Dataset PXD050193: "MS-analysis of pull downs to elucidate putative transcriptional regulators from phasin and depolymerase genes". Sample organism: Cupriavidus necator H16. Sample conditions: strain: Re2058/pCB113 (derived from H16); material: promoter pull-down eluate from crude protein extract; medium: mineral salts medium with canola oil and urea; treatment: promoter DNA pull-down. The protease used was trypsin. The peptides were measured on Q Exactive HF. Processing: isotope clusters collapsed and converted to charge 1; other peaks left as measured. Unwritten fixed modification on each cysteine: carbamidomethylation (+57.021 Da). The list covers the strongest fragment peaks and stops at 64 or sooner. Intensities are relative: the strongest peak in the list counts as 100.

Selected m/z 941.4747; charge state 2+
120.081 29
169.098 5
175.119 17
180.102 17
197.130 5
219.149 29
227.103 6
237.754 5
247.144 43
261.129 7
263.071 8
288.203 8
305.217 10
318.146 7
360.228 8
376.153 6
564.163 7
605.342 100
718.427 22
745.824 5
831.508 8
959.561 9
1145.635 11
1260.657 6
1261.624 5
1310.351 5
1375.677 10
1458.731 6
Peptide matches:
1) VFIM[Oxidation]DDADQLLPGYLR: 99%
PTMs: oxidation on M4
Elemental formula: C85H132N20O26S
Monoisotopic mass: 1880.9342 Da
Error: +0.3 ppm
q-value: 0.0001
Organism: Cupriavidus necator
Neutral mass: 1880.935 Da
Ions assigned:
605.342,y5+
247.144,b2+
219.149,a2+
120.081,immonium F
718.427,y6+
175.119,y1+
1145.635,y10+
1375.677,y12+
959.561,y8+
831.508,y7+
288.203,y2+
263.071,internal M[Oxidation]D
360.228,b3+
261.129,internal IM[Oxidation]
318.146,internal PGY
1458.731,y13-CH4SO+
1260.657,y11+
376.153,internal IM[Oxidation]D